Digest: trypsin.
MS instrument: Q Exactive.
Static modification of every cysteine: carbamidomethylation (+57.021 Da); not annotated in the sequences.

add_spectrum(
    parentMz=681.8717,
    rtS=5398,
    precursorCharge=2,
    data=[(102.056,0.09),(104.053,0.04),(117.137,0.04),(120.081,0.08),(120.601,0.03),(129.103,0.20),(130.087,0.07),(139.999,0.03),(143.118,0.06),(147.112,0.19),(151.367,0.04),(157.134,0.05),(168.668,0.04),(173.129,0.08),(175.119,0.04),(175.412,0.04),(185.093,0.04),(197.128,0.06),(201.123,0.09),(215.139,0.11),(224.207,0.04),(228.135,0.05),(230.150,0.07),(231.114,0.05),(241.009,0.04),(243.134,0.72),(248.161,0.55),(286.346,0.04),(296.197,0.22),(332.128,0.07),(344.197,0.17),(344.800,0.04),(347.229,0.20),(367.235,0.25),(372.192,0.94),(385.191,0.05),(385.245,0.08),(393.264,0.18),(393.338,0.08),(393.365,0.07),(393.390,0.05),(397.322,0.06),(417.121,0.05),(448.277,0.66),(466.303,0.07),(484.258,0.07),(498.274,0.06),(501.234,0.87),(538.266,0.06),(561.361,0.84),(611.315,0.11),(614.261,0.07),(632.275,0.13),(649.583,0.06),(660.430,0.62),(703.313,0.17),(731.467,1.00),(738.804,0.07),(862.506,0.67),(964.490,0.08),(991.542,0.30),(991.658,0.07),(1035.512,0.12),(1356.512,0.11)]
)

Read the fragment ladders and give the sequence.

Precursor at m/z 681.8717 and 2+, hence neutral mass 1361.729 Da.

For the y series, read from the C-terminus and start from water plus a proton (19.018):
y1 147.112: +128.094 = K
y2 248.161: +101.049 = T
y3 347.229: +99.068 = V
y4 448.277: +101.048 = T
y5 561.361: +113.084 = L/I
y6 660.430: +99.069 = V
y7 731.467: +71.037 = A
y8 862.506: +131.039 = M
y9 991.542: +129.036 = E
Interval from the last y ion to the full peptide (MH+): 371.19 = an open gap

b ladder, read from the N-terminal end, beginning with a proton (1.007):
b? 372.192: +371.185 = an open gap
b? 501.234: +129.042 = E
b? 632.275: +131.041 = M
b? 703.313: +71.038 = A

What the steps support is <gap 371.185>EMAVLTVTK; they leave the rest open. Each L may be isoleucine.

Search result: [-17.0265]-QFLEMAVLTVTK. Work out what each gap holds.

- [-17.0265]-QFL: calculated 371.185, observed 371.185
The peptide's calculated mass is 1361.726 Da.

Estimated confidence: 0.99
Ion assignments: 102.056 is E immonium, 104.053 is M immonium, 120.081 is F immonium, 129.103 is y1-H2O+, 130.087 is y1-NH3+, 147.112 is y1+, 173.129 is int TV-CO, 197.128 is int LT-H2O, 201.123 is int TV, 215.139 is int LT, 230.150 is y2-H2O+, 231.114 is a2+, 243.134 is int LE, 248.161 is y2+, 332.128 is int EMA, 344.197 is a3+, 347.229 is y3+, 372.192 is b3+, 385.245 is int AVLT, 448.277 is y4+, 501.234 is b4+, 561.361 is y5+, 614.261 is b5-H2O+, 632.275 is b5+, 660.430 is y6+, 703.313 is b6+, 731.467 is y7+, 862.506 is y8+, 991.542 is y9+